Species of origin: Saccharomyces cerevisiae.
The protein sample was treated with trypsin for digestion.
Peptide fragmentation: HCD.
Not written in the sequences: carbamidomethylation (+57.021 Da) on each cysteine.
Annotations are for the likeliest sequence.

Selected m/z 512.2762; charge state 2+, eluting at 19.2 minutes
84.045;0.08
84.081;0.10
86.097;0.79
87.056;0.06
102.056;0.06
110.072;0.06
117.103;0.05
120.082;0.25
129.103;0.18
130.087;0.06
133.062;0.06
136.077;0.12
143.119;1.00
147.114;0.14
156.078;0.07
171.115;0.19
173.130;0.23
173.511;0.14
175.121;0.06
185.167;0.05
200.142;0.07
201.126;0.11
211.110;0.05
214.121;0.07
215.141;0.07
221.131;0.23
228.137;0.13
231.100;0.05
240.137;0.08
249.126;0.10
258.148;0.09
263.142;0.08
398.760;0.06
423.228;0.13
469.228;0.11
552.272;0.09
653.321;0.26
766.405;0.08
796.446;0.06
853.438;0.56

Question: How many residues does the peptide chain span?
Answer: Residues: 9.

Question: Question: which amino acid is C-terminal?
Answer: K = lysine.

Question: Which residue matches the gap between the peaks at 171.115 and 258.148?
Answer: The interval measures 87.033 and matches serine (S), residue mass 87.032.

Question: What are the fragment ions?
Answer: 84.045 Imm-E-H2O; 84.081 Imm-K-NH3; 86.097 Imm-L/I; 102.056 Imm-E; 120.082 Imm-F; 129.103 y1-H2O; 130.087 y1-NH3; 143.119 a2; 147.114 y1; 171.115 b2; 173.130 int. IS-CO; 201.126 int. IS; 215.141 int. LT; 231.100 int. TE; 240.137 b3-H2O; 258.148 b3; 423.228 y3; 552.272 y4; 653.321 y5; 766.405 y6; 853.438 y7

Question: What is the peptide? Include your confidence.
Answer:
- GISLTEFEK | secure, 99%

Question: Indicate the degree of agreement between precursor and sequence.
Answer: m/z (calc) = 512.2715; error = +9.2 ppm.